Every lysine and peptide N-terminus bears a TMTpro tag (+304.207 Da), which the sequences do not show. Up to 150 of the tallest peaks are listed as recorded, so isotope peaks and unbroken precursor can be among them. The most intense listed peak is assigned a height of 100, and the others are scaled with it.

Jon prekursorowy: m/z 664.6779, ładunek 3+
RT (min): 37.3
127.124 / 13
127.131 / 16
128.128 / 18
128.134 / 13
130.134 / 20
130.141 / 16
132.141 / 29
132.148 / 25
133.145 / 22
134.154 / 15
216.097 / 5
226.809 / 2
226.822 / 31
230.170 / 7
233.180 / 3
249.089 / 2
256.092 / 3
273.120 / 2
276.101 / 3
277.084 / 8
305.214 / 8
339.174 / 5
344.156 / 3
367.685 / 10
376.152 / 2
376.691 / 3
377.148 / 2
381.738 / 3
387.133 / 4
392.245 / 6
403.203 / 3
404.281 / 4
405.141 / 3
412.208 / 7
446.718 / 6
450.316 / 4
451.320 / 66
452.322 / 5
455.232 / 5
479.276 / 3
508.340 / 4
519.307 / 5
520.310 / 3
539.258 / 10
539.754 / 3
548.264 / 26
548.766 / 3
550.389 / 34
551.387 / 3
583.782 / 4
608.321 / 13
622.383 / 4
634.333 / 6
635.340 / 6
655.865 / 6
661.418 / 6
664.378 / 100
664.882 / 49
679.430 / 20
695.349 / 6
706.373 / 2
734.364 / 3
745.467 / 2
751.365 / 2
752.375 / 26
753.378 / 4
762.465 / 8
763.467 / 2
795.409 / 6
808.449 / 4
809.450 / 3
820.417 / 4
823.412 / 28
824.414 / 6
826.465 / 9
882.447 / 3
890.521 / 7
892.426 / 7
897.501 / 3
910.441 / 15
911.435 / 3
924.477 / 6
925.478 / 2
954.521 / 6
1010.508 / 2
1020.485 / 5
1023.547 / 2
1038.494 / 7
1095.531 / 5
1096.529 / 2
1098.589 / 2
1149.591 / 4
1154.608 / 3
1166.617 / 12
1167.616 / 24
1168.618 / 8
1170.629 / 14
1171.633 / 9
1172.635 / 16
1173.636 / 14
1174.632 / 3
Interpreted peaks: 127.12 is reporter | 127.13 is reporter | 128.13 is reporter | 128.13 is reporter | 130.13 is reporter | 130.14 is reporter | 132.14 is reporter | 132.15 is reporter | 133.15 is reporter | 134.15 is reporter | 216.10 is int SQ | 249.09 is int M(+15.99)E-CO | 273.12 is int SQG | 276.10 is int GAM(+15.99) | 277.08 is int M(+15.99)E | 305.21 is cleaved tag | 344.16 is int GASQ | 376.15 is int M(+15.99)EV | 392.25 is b1 | 405.14 is int GAM(+15.99)E | 451.32 is y1 | 452.32 is y1 iso1 | 479.28 is b2 | 550.39 is y2 | 551.39 is y2 iso1 | 608.32 is b3 | 661.42 is y3-H2O | 679.43 is y3 | 695.35 is b4 | 734.36 is b5-H2O | 752.38 is b5 | 753.38 is b5 iso1 | 762.47 is y4-CH4SO | 763.47 is y4-CH4SO iso1 | 808.45 is y4-H2O | 809.45 is y4-H2O iso1 | 823.41 is b6 | 824.41 is b6 iso1 | 826.47 is y4 | 882.45 is a7 | 890.52 is y6-CH4SO | 892.43 is b7-H2O | 897.50 is y5 | 910.44 is b7 | 954.52 is y6 | 1010.51 is a8 | 1020.49 is b8-H2O | 1038.49 is b8 | 1095.53 is b9 | 1096.53 is b9 iso1
Candidate: SSESGASQGAM(+15.99)EVK, 99%
Formula: C69[13C]14H140N18[15N]4O31S | Monoisotopic mass: 1991.0127 Da | Explained intensity: 53% | Cleavages seen: 13 of 13 | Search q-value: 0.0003 | From protein: Methyl-accepting chemotaxis protein (Bd3092, Q6MIQ9) | Location: 292-305 | Protein's organism: Bdellovibrio bacteriovorus | Stretches of unproven order: none

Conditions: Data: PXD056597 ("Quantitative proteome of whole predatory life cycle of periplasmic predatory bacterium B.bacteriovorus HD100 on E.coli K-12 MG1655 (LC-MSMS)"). The sample derives from Bdellovibrio bacteriovorus HD100. Recorded for this sample: strain: HD100 and K-12 MG1655; material: cell pellet; genotype: wild type; medium: Ca/HEPES buffer. Protease: trypsin. Run on Orbitrap Fusion Lumos.